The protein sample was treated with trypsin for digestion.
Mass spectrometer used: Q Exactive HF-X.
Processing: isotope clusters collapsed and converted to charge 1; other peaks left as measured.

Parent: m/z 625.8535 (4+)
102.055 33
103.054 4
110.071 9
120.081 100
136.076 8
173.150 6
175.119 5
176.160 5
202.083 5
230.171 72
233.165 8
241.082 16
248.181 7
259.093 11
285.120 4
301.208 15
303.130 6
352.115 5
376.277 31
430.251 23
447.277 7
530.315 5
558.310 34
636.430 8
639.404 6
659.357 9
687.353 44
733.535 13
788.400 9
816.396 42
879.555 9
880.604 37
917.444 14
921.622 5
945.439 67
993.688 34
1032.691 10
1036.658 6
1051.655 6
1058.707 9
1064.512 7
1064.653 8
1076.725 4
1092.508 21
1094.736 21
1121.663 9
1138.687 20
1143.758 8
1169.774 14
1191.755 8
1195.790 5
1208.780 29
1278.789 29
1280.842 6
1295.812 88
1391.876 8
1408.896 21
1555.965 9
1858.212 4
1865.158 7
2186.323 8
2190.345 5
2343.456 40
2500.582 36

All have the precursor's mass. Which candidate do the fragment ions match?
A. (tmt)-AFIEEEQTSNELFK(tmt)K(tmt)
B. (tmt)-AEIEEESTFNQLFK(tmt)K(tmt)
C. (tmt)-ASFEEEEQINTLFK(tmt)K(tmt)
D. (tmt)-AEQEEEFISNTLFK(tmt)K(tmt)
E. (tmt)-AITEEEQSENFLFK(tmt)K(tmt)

Choose D, (tmt)-AEQEEEFISNTLFK(tmt)K(tmt). Matching b and y ions: 5 for A, 6 for B, 7 for C, 16 for D and 5 for E.

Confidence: 0.99
Assigned peaks:
  120.081 imm(F)
  1295.812 y7
  230.171 whole tag
  945.439 b6
  687.353 b4
  816.396 b5
  880.604 y3
  993.688 y4
  558.310 b3
  102.055 imm(E)
  376.277 y1
  1278.789 y7-NH3
  1208.780 y6
  430.251 b2
  1092.508 b7
  1094.736 y5
  1408.896 y8
  241.082 int EE-H2O
  301.208 b1
  917.444 a6
  733.535 y2
  259.093 int EE
  659.357 a4
  788.400 a5
  1555.965 y9
  1191.755 y6-NH3
  1391.876 y8-NH3
  1064.512 a7
  639.404 y7-H2O 2+
  303.130 int SNT
  530.315 a3
  202.083 int SN
  285.120 int SNT-H2O
  1076.725 y5-H2O